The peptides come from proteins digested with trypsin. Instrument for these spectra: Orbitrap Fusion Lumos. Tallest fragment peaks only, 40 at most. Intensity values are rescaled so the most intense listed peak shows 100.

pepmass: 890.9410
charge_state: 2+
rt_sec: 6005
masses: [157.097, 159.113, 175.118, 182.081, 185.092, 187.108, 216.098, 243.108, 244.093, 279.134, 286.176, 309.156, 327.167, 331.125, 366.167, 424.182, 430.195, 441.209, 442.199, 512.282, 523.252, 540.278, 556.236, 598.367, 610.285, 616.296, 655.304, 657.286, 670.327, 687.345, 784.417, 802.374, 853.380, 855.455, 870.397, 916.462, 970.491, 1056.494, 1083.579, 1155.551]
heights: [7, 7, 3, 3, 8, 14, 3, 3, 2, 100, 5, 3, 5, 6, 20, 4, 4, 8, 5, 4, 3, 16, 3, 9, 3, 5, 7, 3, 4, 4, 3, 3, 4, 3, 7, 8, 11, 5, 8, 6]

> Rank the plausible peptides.
SVVSQDPTQNVFLSPY
Assignment confidence: secure

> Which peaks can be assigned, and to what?
| m/z | ion |
|---|---|
| 157.097 | int(SP-28) |
| 159.113 | a2 |
| 182.081 | y1 |
| 185.092 | int(SP) |
| 187.108 | b2 |
| 216.098 | int(SQ) |
| 243.108 | int(QN) |
| 244.093 | int(QD) |
| 279.134 | y2 |
| 286.176 | b3 |
| 309.156 | int(PTQ-18) |
| 327.167 | int(PTQ) |
| 331.125 | int(SQD) |
| 366.167 | y3 |
| 430.195 | int(VSQD) |
| 441.209 | int(PTQN) |
| 540.278 | int(PTQNV) |
| 616.296 | b6 |
| 687.345 | int(PTQNVF) |
| 1056.494 | b10 |

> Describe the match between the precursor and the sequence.
By calculation the m/z is 890.9412, which means an error of -0.3 ppm.